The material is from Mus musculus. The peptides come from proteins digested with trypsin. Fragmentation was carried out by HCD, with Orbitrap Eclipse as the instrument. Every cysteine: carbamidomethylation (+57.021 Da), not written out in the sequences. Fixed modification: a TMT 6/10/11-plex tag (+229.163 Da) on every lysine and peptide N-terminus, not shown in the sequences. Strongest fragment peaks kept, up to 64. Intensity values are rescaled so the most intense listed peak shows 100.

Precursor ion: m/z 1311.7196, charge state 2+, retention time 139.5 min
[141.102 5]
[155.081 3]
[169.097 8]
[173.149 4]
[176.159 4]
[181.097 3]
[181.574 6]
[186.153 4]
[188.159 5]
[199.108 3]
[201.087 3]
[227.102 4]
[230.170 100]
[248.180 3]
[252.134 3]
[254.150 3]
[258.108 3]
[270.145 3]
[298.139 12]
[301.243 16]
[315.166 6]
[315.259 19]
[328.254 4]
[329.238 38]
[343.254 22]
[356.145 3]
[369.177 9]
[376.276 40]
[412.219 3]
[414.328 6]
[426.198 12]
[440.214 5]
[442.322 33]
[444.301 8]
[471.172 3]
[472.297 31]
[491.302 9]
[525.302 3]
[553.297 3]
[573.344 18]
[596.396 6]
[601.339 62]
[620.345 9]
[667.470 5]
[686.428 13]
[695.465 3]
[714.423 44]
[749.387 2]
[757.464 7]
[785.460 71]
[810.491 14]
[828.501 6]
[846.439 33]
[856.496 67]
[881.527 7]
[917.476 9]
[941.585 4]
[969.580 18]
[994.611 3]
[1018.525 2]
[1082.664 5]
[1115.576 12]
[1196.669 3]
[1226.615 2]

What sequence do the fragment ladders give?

Converting the precursor at m/z 1311.7196 (2+) to neutral mass gives 2621.425 Da.

y fragments, read from the C-terminus, starting with one water and one proton (19.018):
y1 376.276: +357.258 = K(+229.16)
y2 491.302: +115.026 = D
y3 620.345: +129.043 = E
y4 749.387: +129.042 = E
y5 846.439: +97.052 = P
y6 917.476: +71.037 = A
y7 1018.525: +101.049 = T
y8 1115.576: +97.051 = P
End of the y ladder to MH+: 1506.86 = residues not identified by this step

Reading from the N-terminal end, the b series starts at a proton (1.007):
b1 343.254: +342.247 = L/I with the terminal +229.16
b2 472.297: +129.043 = E
b3 601.339: +129.042 = E
b4 714.423: +113.084 = L/I
b5 785.460: +71.037 = A
b6 856.496: +71.036 = A
b7 969.580: +113.084 = L/I
b8 1082.664: +113.084 = L/I

Between the cleavages of b 1082.664 and y 1115.576, by the precursor mass: 425.20 = residues not identified by this step

Sequence with mass gaps: LEELAALL[gap 425.20]PTAPEEDK. L stands for leucine or isoleucine, which have the same mass.

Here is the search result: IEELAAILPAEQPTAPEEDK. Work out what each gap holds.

425.20 = PAEQ (calculated 425.191)
Its calculated mass is 2621.421 Da, and the precursor gives 2621.425.

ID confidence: confident, 99%
Assigned peaks: 376.276 [y1] | 491.302 [y2] | 620.345 [y3] | 749.387 [y4] | 846.439 [y5] | 917.476 [y6] | 1018.525 [y7] | 1115.576 [y8] | 343.254 [b1] | 472.297 [b2] | 601.339 [b3] | 714.423 [b4] | 785.460 [b5] | 856.496 [b6] | 969.580 [b7] | 1082.664 [b8] | 1226.615 [y9-NH3] | 315.259 [a1] | 444.301 [a2] | 573.344 [a3] | 686.428 [a4] | 757.464 [a5] | 828.501 [a6] | 941.585 [a7] | 141.102 [int. PA-CO] | 169.097 [int. PA] | 181.097 [int. PT-H2O] | 199.108 [int. PT] | 201.087 [int. AE] | 227.102 [int. PE] | 252.134 [int. PTA-H2O] | 258.108 [int. EQ] | 270.145 [int. PTA] | 298.139 [int. PAE] | 356.145 [int. PEE] | 426.198 [int. PAEQ] | 471.172 [int. PEED] | 230.170 [cleaved tag]